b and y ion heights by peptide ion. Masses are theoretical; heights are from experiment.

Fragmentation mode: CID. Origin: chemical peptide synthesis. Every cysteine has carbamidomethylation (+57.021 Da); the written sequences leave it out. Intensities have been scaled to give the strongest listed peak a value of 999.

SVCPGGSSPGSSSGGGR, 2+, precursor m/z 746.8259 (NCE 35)
347.1384 110 b3
433.2154 10 y5
520.2474 20 y6
558.2341 20 b6
573.7603 480 y14++
645.2661 100 b7
653.7756 999 y15++
732.2981 70 b8
761.3536 240 y9
848.3857 100 y10
935.4177 40 y11
992.4391 30 y12
1049.4607 20 y13
1146.5134 490 y14
1147.4684 240 b13
1306.5441 10 y15

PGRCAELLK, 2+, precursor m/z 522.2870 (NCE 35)
260.1969 160 y2
271.6288 30 b5++
311.1826 50 b3
336.1501 150 b6++
373.2809 250 y3
392.6922 490 b7++
445.2498 20 y7++
449.2342 190 b8++
471.2133 20 b4
473.7606 50 y8++
502.3235 30 y4
542.2504 50 b5
573.3607 20 y5
671.2930 539 b6
733.3913 50 y6
784.3770 699 b7
897.4611 999 b8
946.5139 10 y8

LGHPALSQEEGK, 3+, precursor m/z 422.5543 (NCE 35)
147.1128 10 y1
171.1128 10 b2
204.1343 190 y2
238.6344 80 b5++
295.1765 140 b6++
295.6426 240 y5++
308.1717 170 b3
333.1768 130 y3
339.1587 999 y6++
395.7007 120 y7++
402.7218 300 b8++
405.2245 60 b4
462.2195 589 y4
467.2431 110 b9++
476.2616 330 b5
479.7456 350 y9++
531.7643 100 b10++
548.2751 20 y10++
560.2751 40 b11++
576.7858 180 y11++
589.3456 470 b6
590.2780 549 y5
676.3777 110 b7
677.3101 400 y6
790.3941 60 y7
804.4363 30 b8
958.4840 10 y9

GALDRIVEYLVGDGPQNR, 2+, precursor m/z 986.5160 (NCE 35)
513.2780 20 b5
514.2732 10 y4
571.2947 879 y5
686.3217 10 y6
725.4304 20 b7
743.3431 40 y7
808.4312 320 y14++
842.4115 30 y8
854.4730 120 b8
865.9446 20 y15++
922.4867 40 y16++
955.4955 60 y9
958.0052 20 y17++
1017.5364 20 b9
1118.5588 100 y10
1130.6205 30 b10
1229.6888 60 b11
1247.6014 30 y11
1286.7103 20 b12
1346.6699 30 y12
1401.7373 999 b13
1458.7587 20 b14
1459.7540 40 y13
1797.9130 20 b17

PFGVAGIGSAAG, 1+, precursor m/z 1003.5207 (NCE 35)
302.1499 40 b3
401.2183 80 b4
472.2554 140 b5
475.2511 20 y6
529.2769 230 b6
532.2725 150 y7
603.3097 160 y8
642.3610 639 b7
699.3824 120 b8
702.3781 20 y9
759.3995 80 y10
786.4145 170 b9
857.4516 599 b10
906.4680 30 y11
928.4887 999 b11

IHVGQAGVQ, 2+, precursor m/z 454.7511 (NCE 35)
147.0764 340 y1
246.1448 70 y2
251.1503 120 b2
303.1663 90 y3
332.1823 10 b7++
350.2187 50 b3
374.2034 200 y4
381.7165 60 b8++
398.2090 70 y8++
407.2401 20 b4
535.2987 170 b5
559.2834 40 y6
606.3358 170 b6
658.3519 160 y7
663.3573 110 b7
762.4257 999 b8

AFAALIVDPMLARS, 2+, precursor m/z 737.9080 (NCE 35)
219.1128 10 b2
262.1510 30 y2
290.1499 60 b3
333.1881 60 y3
361.1870 90 b4
446.2722 140 y4
474.2711 370 b5
557.8181 10 y10++
577.3126 30 y5
587.3552 569 b6
593.3367 30 y11++
628.8552 90 y12++
674.3654 509 y6
685.3867 350 b13++
686.4236 480 b7
702.3894 40 y13++
789.3923 689 y7
801.4505 220 b8
888.4608 999 y8
898.5033 10 b9
1001.5448 529 y9
1029.5438 50 b10
1114.6289 130 y10
1142.6278 60 b11
1185.6660 30 y11
1213.6649 50 b12
1256.7031 20 y12

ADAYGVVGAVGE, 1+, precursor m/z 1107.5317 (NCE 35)
531.2773 70 y6
577.2617 40 b6
630.3457 20 y7
676.3301 130 b7
687.3672 80 y8
733.3515 90 b8
804.3887 430 b9
850.4305 30 y9
903.4570 999 b10
921.4677 20 y10
960.4785 180 b11

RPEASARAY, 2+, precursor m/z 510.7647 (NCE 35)
182.0812 131 y1
253.1183 190 y2
254.1611 416 b2
284.1479 24 y5++
306.6586 12 b6++
383.2037 357 b3
384.1878 107 y7++
384.7092 999 b7++
420.2278 571 b8++
432.7141 452 y8++
454.2408 83 b4
480.2565 131 y4
541.2729 71 b5
567.2885 59 y5
612.3100 131 b6
638.3256 785 y6
767.3682 357 y7
768.4111 155 b7
839.4482 59 b8
864.4210 833 y8

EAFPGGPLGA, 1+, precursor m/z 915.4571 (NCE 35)
357.2133 60 y4
414.2347 30 y5
559.2511 20 b6
568.3090 999 y7
715.3774 170 y8
769.3879 100 b8
826.4094 70 b9

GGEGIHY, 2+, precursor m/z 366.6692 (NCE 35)
115.0502 180 b2
182.0812 170 y1
244.0928 240 b3
245.1264 20 y4++
276.1323 80 b6++
301.1143 529 b4
309.6477 330 y5++
319.1401 320 y2
338.1585 110 y6++
414.1983 110 b5
432.2242 130 y3
489.2456 999 y4
551.2573 160 b6
618.2882 250 y5